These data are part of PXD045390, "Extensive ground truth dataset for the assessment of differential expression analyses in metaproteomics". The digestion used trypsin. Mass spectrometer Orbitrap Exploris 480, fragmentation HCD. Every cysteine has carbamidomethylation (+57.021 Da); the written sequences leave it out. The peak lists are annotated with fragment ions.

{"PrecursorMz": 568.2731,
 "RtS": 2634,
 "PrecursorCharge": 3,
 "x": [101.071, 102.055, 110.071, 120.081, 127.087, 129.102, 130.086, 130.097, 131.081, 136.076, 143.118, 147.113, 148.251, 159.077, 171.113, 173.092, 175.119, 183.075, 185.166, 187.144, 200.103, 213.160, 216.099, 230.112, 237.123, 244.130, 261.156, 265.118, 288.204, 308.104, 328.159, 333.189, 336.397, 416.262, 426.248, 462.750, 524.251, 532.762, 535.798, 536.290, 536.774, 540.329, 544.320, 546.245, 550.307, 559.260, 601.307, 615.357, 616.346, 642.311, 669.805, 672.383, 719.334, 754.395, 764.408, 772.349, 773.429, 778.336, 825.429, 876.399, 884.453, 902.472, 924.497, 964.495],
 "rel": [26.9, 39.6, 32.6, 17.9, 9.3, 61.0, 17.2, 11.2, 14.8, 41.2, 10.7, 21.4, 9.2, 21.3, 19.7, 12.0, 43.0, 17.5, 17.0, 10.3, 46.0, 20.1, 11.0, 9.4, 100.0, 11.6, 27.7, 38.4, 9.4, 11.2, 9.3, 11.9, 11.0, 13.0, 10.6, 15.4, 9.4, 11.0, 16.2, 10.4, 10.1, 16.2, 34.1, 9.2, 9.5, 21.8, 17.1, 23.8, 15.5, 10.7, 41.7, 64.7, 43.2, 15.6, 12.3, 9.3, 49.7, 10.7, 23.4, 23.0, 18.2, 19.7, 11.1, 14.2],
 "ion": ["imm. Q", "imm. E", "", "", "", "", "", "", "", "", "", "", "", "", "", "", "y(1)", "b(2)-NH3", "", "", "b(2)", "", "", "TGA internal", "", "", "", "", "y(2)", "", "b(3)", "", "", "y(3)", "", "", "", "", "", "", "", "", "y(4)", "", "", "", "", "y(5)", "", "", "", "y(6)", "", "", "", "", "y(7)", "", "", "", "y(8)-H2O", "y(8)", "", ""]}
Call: AQQAEDSAETGAQQIR [0.99]
Mods: none
Chemical formula: C67H111N23O29
Bonds covered: 10 of 15
Residues whose order the peaks leave open: A1-Q2, A4-A8